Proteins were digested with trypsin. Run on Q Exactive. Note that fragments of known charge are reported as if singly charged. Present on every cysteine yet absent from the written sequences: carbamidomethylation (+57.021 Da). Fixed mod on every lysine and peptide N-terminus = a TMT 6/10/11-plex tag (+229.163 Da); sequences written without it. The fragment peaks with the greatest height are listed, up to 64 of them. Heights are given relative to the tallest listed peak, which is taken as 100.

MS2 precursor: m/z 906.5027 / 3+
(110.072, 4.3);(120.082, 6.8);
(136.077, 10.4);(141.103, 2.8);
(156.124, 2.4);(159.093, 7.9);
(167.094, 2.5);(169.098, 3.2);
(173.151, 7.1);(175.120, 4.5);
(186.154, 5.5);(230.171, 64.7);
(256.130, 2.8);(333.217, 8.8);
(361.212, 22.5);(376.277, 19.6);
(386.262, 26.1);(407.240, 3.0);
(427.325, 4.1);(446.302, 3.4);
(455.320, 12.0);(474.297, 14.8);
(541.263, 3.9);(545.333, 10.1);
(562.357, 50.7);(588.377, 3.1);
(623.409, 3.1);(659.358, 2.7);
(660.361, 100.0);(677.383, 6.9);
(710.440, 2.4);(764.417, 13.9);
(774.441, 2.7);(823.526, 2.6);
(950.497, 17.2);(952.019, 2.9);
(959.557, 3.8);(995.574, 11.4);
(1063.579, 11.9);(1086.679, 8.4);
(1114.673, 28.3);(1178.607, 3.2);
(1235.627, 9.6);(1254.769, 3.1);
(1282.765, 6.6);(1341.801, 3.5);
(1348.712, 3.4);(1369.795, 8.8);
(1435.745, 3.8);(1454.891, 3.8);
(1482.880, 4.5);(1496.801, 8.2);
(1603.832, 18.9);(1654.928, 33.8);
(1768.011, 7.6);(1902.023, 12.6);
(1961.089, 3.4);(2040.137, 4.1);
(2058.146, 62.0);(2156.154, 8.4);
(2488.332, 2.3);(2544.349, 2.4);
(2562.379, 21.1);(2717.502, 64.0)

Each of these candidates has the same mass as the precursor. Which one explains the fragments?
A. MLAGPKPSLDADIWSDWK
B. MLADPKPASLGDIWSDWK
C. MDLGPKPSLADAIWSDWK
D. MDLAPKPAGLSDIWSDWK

B. Match counts for b and y ions: 13 for A, 24 for B, 10 for C and 18 for D.

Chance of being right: 99%
Explained peaks: y1 at 376.277, y2 at 562.357, y3 at 677.383, y4 at 764.417, y5 at 950.497, y6 at 1063.579, y7 at 1178.607, y8 at 1235.627, y9 at 1348.712, y10 at 1435.745, y12 at 1603.832, y13 at 1961.089, y14 at 2058.146, b1 at 361.212, b2 at 474.297, b3 at 545.333, b4 at 660.361, b6 at 1114.673, b8 at 1282.765, b9 at 1369.795, b10 at 1482.880, b12 at 1654.928, b13 at 1768.011, b16 at 2156.154, y14-H2O at 2040.137, a1 at 333.217, a2 at 446.302, a6 at 1086.679, a8 at 1254.769, a9 at 1341.801, a10 at 1454.891, precursor at 2717.502, internal-PA-CO at 141.103, internal-PA at 169.098, internal-PAS at 256.130, internal-PK-CO at 427.325, internal-PK at 455.320, internal-PASLGD at 541.263, internal-PKPA at 623.409, internal-PKPAS at 710.440, internal-PKPASL at 823.526, immonium W at 159.093, tag ion at 230.171